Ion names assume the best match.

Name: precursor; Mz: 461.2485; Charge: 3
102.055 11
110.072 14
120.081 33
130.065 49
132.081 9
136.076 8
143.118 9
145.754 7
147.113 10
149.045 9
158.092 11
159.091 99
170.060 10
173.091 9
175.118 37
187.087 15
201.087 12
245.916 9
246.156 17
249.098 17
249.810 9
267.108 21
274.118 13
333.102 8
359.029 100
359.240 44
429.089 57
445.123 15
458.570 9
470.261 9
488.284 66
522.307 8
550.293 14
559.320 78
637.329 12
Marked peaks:
102.055,a1
110.072,imm(H)
158.092,y1-NH3
159.091,imm(W)
173.091,int(AE-CO)
175.118,y1
201.087,int(AE)
246.156,y2
249.098,b2-H2O
267.108,b2
274.118,int(SW)
359.240,y3
488.284,y4
522.307,a5
550.293,b5
559.320,y5
637.329,b6
Peptide candidates:
1) EHLGLSWAELAR - 99%
Mods: none
Elemental formula: C62H96N18O18
Theoretical neutral mass: 1380.7150 Da
Error: +6.3 ppm
Intensity explained: 56%
Bonds covered: 8 of 11
From protein: Ankyrin-1 (Ank1, Q02357)
Position in protein: 1408-1419
Neutral mass: 1380.724 Da

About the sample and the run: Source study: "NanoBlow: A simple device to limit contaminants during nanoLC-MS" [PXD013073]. Species: Mus musculus. Sample details: material: brain tryptic digest; dose: 100 ng peptide injected. Proteins were proteolysed with trypsin. Instrument used: Q Exactive. Fragmentation used: HCD.